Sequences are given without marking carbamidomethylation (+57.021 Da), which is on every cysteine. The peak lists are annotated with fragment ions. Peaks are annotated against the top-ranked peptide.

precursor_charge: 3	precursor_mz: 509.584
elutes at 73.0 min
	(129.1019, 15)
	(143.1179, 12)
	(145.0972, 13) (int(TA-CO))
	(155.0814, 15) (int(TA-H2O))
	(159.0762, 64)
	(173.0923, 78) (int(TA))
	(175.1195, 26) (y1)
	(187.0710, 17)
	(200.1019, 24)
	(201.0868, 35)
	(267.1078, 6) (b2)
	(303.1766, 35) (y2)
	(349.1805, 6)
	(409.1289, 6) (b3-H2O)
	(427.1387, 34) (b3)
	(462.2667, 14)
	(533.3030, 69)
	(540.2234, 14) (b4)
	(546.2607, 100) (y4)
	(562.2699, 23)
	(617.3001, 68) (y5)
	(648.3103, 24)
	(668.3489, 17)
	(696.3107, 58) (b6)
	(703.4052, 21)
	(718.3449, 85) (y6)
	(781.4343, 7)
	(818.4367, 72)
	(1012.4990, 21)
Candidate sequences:
1. EHCIVGITANEQR	confident
Theoretical neutral mass: 1525.7307 Da
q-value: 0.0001
Organism: Pseudomonas putida
Residues whose order the peaks leave open: E1-H2, V5-G6, N10-E11

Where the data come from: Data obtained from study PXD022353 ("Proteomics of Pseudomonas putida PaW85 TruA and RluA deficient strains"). Derived from Pseudomonas putida KT2440. Conditions of this sample: strain: PaW85 (KT2440 isogenic); material: whole cells; genotype: truA deletion; medium: M9 glucose + casamino acids; time: mid-log phase. Digested with trypsin. Measurements were performed with LTQ Orbitrap XL as the instrument.